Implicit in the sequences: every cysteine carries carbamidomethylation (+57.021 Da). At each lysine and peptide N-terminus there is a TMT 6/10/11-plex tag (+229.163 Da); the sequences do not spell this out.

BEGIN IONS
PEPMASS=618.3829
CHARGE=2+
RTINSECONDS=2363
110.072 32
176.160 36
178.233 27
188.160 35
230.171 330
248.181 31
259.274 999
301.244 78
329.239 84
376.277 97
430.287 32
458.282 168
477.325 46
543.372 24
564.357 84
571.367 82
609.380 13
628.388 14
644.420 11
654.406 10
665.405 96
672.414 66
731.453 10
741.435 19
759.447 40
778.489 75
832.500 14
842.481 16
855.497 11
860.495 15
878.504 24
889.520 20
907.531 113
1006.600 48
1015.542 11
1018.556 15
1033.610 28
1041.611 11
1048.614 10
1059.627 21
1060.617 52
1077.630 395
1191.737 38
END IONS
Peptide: VELTSTK (prob. 99%)
Intensity explained: 46% | Backbone bonds with an ion: 6 of 6 | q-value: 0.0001 | From protein: Branched-chain-amino-acid aminotransferase 2 (ilvK, P39576) | Position in protein: 8-14 | Measured neutral mass: 1234.751 Da | Residues whose order the peaks leave open: none
Ion assignments:
376.277,y1
477.325,y2
564.357,y3
665.405,y4
778.489,y5
907.531,y6
329.239,b1
458.282,b2
571.367,b3
672.414,b4
759.447,b5
860.495,b6
889.520,y6-H2O
654.406,b4-H2O
741.435,b5-H2O
842.481,b6-H2O
301.244,a1
430.287,a2
543.372,a3
644.420,a4
731.453,a5
832.500,a6
609.380,precursor-H2O++
230.171,whole tag

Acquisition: The analysed material came from Bacillus subtilis PY79. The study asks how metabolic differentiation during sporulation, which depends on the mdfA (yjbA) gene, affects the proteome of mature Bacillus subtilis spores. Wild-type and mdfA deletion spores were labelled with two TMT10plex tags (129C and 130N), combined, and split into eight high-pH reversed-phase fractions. Conditions of this sample: strain: PY79; material: mature spores; extract: high pH reversed-phase peptide fraction; fraction: 4. Proteolysis was carried out with trypsin. What were the spectra measured on? Orbitrap Fusion.